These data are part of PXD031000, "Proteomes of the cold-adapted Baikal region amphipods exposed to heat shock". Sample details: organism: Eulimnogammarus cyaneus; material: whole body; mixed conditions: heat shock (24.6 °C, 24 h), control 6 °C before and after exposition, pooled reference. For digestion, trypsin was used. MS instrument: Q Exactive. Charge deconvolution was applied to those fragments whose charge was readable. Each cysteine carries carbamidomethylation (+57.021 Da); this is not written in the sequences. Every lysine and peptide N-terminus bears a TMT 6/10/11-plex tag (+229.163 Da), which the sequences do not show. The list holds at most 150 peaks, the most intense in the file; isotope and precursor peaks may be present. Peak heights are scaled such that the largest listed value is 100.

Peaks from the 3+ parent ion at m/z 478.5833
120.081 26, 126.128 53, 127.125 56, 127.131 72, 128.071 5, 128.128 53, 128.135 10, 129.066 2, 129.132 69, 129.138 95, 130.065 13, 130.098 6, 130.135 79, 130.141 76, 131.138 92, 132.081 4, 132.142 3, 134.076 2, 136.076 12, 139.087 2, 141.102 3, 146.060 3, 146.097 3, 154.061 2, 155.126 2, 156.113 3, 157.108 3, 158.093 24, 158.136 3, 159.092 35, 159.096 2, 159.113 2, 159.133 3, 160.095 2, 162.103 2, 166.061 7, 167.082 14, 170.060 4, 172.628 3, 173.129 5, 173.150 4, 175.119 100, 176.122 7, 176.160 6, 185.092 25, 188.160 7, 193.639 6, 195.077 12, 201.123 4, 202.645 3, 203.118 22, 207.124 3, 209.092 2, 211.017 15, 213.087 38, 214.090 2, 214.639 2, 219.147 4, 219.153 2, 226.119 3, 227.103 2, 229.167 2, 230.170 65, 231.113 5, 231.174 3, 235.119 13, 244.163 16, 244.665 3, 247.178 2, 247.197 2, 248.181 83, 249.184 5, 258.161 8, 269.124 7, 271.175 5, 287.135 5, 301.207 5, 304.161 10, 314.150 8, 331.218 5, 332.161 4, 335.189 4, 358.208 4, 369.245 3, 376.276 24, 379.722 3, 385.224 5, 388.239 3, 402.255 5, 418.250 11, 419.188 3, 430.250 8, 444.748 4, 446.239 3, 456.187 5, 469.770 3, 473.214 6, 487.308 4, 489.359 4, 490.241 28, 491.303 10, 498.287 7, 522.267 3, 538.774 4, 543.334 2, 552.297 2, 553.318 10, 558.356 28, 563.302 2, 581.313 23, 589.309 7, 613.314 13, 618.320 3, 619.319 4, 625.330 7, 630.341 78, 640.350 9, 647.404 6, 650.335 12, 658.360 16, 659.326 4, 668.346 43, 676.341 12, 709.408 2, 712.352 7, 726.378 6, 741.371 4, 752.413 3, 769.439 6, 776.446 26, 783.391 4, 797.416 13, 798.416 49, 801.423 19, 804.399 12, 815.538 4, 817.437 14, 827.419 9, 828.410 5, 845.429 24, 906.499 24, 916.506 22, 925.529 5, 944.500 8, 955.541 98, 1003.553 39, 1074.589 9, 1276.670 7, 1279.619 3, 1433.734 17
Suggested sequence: REDQSVWER (99%)
Modified residues: only the fixed ones; Calculated mass: 1432.7262 Da; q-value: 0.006; Measured neutral mass: 1432.728 Da
Fragment assignments: {"126.128": "reporter", "127.125": "reporter", "127.131": "reporter", "128.128": "reporter", "128.135": "reporter", "129.132": "reporter", "129.138": "reporter", "130.135": "reporter", "130.141": "reporter", "131.138": "reporter", "132.142": "reporter iso1", "157.108": "y1-H2O", "158.093": "y1-NH3", "159.092": "immonium W", "159.096": "y1-NH3 iso1", "175.119": "y1", "176.122": "y1 iso1", "193.639": "b1++", "230.170": "tag ion", "231.174": "tag ion iso1", "258.161": "b2++", "287.135": "y2-NH3", "304.161": "y2", "473.214": "y3-NH3", "490.241": "y3", "498.287": "b2-NH3", "589.309": "y4", "613.314": "b3-NH3", "630.341": "b3", "676.341": "y5", "741.371": "b4-NH3", "804.399": "y6", "817.437": "a5", "827.419": "b5-H2O", "828.410": "b5-NH3", "845.429": "b5", "916.506": "a6", "944.500": "b6", "1433.734": "parent"}